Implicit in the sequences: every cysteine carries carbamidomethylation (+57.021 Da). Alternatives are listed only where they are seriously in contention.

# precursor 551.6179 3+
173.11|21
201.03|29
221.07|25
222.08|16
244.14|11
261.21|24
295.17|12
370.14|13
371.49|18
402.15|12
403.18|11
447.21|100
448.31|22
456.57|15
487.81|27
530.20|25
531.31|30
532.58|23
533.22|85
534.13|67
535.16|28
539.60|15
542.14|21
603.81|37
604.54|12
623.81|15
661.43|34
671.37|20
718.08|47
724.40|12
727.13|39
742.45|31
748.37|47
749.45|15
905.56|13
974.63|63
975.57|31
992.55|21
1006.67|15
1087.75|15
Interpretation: TVIDELAYSITGENK (0.99)
Chemical formula: C72H117N17O27
Calculated monoisotopic mass: 1651.8305 Da
Peak assignments: 173.11 [a2], 201.03 [b2], 244.14 [y2-NH3], 261.21 [y2], 447.21 [y4], 448.31 [y4 M+1], 456.57 [y8(2+)], 487.81 [b9-H2O(2+)], 531.31 [y5-NH3], 603.81 [b11(2+)], 661.43 [y6], 671.37 [b6], 718.08 [y13-H2O(2+)], 724.40 [b7-H2O], 727.13 [y13(2+)], 742.45 [b7], 748.37 [y7], 749.45 [y7 M+1], 905.56 [b8], 992.55 [b9]

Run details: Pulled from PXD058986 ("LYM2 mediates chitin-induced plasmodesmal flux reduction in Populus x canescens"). The sample material stems from Populus tremula x Populus alba. Conditions of this sample: strain: INRA 717-1B4; material: leaf; extract: chitin bead affinity pull-down, SDS-PAGE gel slice in-gel tryptic digest. Enzymatic digestion was performed using trypsin. Measured on LTQ Orbitrap Velos. Fragment masses are of low resolution, good to about 0.5 m/z.